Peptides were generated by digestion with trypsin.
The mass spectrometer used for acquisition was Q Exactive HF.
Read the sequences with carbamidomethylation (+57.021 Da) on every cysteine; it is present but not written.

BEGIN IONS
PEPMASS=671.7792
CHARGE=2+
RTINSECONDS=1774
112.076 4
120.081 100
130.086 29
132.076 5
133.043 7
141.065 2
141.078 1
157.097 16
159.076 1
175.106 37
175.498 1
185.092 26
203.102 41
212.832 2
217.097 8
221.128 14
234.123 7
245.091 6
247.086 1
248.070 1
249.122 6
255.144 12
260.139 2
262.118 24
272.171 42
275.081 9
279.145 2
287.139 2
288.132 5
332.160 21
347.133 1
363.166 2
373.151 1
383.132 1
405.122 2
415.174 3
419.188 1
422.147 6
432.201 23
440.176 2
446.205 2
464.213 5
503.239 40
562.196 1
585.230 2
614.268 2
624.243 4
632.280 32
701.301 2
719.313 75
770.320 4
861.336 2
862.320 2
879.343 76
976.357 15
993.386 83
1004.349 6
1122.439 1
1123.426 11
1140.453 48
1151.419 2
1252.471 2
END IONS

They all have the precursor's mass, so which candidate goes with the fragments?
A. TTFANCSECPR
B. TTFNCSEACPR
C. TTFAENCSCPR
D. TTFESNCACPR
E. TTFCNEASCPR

B. Count of matched b and y ions: 5 for A, 12 for B, 5 for C, 6 for D and 7 for E.

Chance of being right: 0.99
Peak annotations:
120.081: immonium F
133.043: immonium C(cam)
175.106: a2
185.092: b2-H2O
203.102: b2
221.128: internal TF-CO
234.123: internal FN-CO
247.086: internal NC-CO
248.070: internal CS
249.122: internal TF
255.144: y2-NH3
262.118: internal FN
272.171: y2
275.081: internal NC
332.160: b3-H2O
363.166: internal TFN
415.174: y3-NH3
422.147: internal FNC
432.201: y3
440.176: y7(2+)
446.205: b4-H2O
464.213: b4
503.239: y4
614.268: y5-H2O
624.243: b5
632.280: y5
701.301: y6-H2O
719.313: y6
861.336: y7-H2O
862.320: y7-NH3
879.343: y7
976.357: y8-NH3
993.386: y8
1122.439: y9-H2O
1123.426: y9-NH3
1140.453: y9
1151.419: b10-NH3